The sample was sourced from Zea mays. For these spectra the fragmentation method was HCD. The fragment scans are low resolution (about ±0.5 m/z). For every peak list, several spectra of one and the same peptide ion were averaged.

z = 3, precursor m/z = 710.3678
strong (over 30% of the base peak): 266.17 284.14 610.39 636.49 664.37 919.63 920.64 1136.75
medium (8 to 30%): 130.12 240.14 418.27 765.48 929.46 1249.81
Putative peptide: TLSESS(ph)PVISEPVLVNIHK
ID confidence: 25%
Alternatives: TLSESSPVIS(ph)EPVLVNIHK (confidence 10%); TLS(ph)ESSPVISEPVLVNIHK (confidence 10%); TLSES(ph)SPVISEPVLVNIHK (confidence 5%); something else (confidence 50%)
The site of the modification is ambiguous.
Fragment annotation under the best match:
- 130.12: y1-NH3
- 266.17: y2-H2O
- 284.14: y2
- 610.39: y5
- 919.63: y8
- 920.64: y8 isotope